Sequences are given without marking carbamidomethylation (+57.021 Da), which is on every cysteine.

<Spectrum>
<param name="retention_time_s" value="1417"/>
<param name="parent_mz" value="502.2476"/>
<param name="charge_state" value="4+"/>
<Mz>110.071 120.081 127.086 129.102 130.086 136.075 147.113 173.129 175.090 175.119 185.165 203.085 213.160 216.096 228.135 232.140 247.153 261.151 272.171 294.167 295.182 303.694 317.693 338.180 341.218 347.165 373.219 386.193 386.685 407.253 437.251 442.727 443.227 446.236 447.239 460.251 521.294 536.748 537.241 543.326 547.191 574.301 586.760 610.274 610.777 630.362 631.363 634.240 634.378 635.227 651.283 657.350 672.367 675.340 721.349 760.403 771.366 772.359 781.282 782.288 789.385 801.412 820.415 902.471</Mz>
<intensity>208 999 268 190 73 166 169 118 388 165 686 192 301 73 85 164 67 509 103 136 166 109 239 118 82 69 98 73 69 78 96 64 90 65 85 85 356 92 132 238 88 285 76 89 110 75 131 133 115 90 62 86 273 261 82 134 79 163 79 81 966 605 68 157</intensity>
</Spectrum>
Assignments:
imm H 110.071
imm Y 136.075
y1 175.119
b4^2+ 261.151
b2 294.167
b5^2+ 317.693
y2 338.180
int. LNL 341.218
b3 407.253
y3 437.251
b4 521.294
y9^2+ 586.760
b5 634.378
y10^2+ 651.283
y5-64 657.350
y5 721.349
y6-64 820.415
Peptide: RHLNLAENSSYM[Oxidation]HVYR - 0.99
Elemental formula: C86H132N28O26S; Bond coverage: 10 of 15; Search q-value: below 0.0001; Protein match: Protein kinase C and casein kinase substrate in neurons protein 1 (Pacsin1, Q61644); Location: 251-266; Taxon: Mus musculus; Observed mass: 2004.961 Da; Stretches of unproven order: R1-H2, N8-Y11, M12-H13

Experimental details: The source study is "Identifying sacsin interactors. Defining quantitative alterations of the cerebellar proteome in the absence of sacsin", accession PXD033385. The study's record names Homo sapiens and Mus musculus. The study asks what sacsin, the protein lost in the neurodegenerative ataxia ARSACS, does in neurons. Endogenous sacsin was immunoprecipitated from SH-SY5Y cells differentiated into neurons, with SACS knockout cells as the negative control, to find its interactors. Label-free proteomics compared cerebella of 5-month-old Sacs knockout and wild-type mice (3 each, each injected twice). Sample conditions: strain: C57BL/6; material: cerebellum; genotype: wild type; extract: whole tissue lysate (8 M urea); method: Orbitrap Exploris 480. Proteins were subjected to digestion with trypsin. Tandem mass spectra were obtained by HCD.